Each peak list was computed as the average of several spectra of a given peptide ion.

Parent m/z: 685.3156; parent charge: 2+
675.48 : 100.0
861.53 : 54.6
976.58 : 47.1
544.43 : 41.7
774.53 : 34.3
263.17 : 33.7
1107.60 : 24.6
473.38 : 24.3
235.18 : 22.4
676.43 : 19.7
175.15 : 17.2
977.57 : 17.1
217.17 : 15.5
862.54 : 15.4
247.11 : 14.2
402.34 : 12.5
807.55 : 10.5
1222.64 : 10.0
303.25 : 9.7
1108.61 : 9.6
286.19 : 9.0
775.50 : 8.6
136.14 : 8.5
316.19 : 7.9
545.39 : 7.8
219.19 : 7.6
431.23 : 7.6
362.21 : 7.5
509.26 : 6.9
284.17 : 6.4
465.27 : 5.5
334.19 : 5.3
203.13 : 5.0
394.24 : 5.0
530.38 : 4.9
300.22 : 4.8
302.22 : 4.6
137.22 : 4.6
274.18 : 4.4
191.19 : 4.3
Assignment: FDMDSVMAAVQR - 99%
PTMs: none; Calculated mass: 1368.6166 Da; Cleavages seen: 11 of 11
Annotated peaks:
m/z 175.15: y1
m/z 235.18: a2
m/z 263.17: b2
m/z 286.19: y2-NH3
m/z 303.25: y2
m/z 394.24: b3
m/z 402.34: y3
m/z 431.23: y8(2+)
m/z 473.38: y4
m/z 509.26: b4
m/z 544.43: y5
m/z 675.48: y6
m/z 774.53: y7
m/z 775.50: y7 M+1
m/z 861.53: y8
m/z 862.54: y8 M+1
m/z 976.58: y9
m/z 977.57: y9 M+1
m/z 1107.60: y10
m/z 1108.61: y10 M+1
m/z 1222.64: y11

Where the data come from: Sample: Zea mays. The fragments were produced by HCD. Fragment m/z values are accurate only to about 0.5.